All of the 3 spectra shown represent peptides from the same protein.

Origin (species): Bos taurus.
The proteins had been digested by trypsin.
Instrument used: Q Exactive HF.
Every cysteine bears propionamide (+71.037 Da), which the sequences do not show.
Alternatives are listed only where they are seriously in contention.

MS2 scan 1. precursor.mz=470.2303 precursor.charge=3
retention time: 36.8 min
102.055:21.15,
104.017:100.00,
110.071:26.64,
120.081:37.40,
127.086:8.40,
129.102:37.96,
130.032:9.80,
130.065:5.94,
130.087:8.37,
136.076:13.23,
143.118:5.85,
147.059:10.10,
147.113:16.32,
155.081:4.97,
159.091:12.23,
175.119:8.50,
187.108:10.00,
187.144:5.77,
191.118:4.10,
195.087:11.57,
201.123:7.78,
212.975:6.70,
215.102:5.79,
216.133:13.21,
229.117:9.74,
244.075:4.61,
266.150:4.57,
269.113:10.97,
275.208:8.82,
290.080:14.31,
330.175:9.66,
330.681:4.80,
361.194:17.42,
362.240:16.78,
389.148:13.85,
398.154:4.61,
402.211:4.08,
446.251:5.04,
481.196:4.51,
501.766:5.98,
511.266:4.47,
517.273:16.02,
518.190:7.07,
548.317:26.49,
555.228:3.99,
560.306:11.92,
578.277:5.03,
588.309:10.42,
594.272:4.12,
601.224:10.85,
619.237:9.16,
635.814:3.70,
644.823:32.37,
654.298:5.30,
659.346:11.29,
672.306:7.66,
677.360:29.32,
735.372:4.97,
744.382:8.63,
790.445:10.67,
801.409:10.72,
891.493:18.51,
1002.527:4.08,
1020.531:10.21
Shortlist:
1) CDVETLEWSKK, almost certain, 99%
Ion assignments: 129.102 [y1-H2O] | 677.360 [y5] | 548.317 [y4] | 102.055 [E immonium] | 891.493 [y7] | 362.240 [y3] | 147.113 [y1] | 290.080 [b2] | 389.148 [b3] | 159.091 [W immonium] | 560.306 [y9²⁺] | 659.346 [y5-H2O] | 601.224 [b5-H2O] | 790.445 [y6] | 1020.531 [y8] | 147.059 [a1] | 330.175 [y5-H2O²⁺] | 619.237 [b5] | 275.208 [y2] | 130.087 [y1-NH3] | 518.190 [b4] | 501.766 [y8-H2O²⁺] | 446.251 [y7²⁺] | 266.150 [y4-NH3²⁺] | 402.211 [internal WSK] | 1002.527 [y8-H2O]

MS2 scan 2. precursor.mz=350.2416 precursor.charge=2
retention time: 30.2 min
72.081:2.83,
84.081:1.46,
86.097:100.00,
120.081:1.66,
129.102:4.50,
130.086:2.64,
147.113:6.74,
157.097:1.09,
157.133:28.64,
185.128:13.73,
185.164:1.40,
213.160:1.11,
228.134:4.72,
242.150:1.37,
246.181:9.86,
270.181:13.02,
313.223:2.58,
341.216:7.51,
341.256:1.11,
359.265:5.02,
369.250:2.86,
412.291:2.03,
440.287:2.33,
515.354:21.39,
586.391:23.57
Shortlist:
1) LAGVLVK, almost certain, 99%
Ion assignments: 86.097 [L/I immonium] | 157.133 [a2] | 586.391 [y6] | 515.354 [y5] | 185.128 [b2] | 270.181 [internal GVL] | 246.181 [y2] | 341.216 [b4] | 147.113 [y1] | 359.265 [y3] | 228.134 [internal AGV] | 129.102 [y1-H2O] | 369.250 [internal GVLV] | 72.081 [V immonium] | 130.086 [y1-NH3] | 313.223 [a4] | 84.081 [K-NH3 immonium] | 185.164 [internal VL-CO] | 242.150 [b3] | 213.160 [internal VL] | 341.256 [y3-H2O] | 157.097 [internal GV]

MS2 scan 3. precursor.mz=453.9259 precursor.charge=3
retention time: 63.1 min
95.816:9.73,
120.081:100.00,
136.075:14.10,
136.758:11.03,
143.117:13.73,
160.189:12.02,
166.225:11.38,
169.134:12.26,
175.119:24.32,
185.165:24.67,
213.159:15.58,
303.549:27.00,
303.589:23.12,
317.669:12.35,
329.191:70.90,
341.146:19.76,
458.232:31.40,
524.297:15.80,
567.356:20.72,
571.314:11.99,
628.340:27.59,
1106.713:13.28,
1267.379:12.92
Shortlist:
1) LVITASFGIEPGR, almost certain, 99%
Ion assignments: 120.081 [F immonium] | 329.191 [y3] | 458.232 [y4] | 628.340 [y6] | 185.165 [a2] | 175.119 [y1] | 567.356 [b6-H2O] | 213.159 [b2] | 571.314 [y5]

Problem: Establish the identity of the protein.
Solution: Acyl-CoA synthetase short-chain family member 3, mitochondrial (ACSS3, A7MB45).

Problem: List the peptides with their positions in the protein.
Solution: LAGVLVK (155-161), LVITASFGIEPGR (217-229), CDVETLEWSKK (427-437).

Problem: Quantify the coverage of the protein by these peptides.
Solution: Out of 686 residues, 31; that is 5%.